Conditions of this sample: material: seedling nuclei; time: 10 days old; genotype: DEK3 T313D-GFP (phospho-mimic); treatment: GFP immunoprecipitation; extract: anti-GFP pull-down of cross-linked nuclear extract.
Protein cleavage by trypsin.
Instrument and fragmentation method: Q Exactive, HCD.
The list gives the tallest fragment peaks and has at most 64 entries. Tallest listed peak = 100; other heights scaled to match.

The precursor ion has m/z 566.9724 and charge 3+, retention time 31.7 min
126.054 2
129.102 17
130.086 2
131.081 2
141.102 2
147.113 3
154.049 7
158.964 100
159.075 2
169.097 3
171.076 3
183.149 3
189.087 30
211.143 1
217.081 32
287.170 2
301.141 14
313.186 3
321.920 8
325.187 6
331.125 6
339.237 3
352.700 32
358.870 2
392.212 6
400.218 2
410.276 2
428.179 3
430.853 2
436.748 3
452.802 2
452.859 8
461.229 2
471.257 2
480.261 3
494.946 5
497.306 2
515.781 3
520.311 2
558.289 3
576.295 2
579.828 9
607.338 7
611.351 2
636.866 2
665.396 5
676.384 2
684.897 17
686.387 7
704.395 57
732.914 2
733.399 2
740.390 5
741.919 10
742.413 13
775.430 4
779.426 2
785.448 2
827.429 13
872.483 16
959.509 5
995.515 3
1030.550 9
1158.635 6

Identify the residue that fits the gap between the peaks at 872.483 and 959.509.
The peaks are 87.026 apart, matching serine (S) with residue mass 87.032.

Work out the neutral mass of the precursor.
Neutral mass: 1697.895 Da; formula: (m/z − 1.00728) × 3.

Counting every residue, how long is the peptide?
Number of residues: 17.

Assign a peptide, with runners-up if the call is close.
SENPIKASPAPSKSASK (confidence 99%)

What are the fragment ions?
147.113 = y1; 392.212 = y4; 520.311 = y5; 607.338 = y6; 704.395 = y7; 352.700 = y7^2+; 775.430 = y8; 872.483 = y9; 436.748 = y9^2+; 959.509 = y10; 480.261 = y10^2+; 1030.550 = y11; 515.781 = y11^2+; 1158.635 = y12; 579.828 = y12^2+; 684.897 = y14^2+; 741.919 = y15^2+; 494.946 = y15^3+; 217.081 = b2; 331.125 = b3; 428.179 = b4; 740.390 = b7; 827.429 = b8; 995.515 = b10; 129.102 = y1-H2O; 130.086 = y1-NH3; 287.170 = y3-H2O; 686.387 = y7-H2O; 471.257 = y10-H2O^2+; 676.384 = y14-NH3^2+; 732.914 = y15-H2O^2+; 189.087 = a2; 131.081 = internal AS-CO; 141.102 = internal PA-CO; 159.075 = internal AS; 169.097 = internal PA; 183.149 = internal PI-CO; 211.143 = internal PI; 313.186 = internal PSK; 325.187 = internal NPI; 339.237 = internal PIK; 400.218 = internal PSKS; 410.276 = internal PIKA; 497.306 = internal PIKAS; 558.289 = internal PSKSAS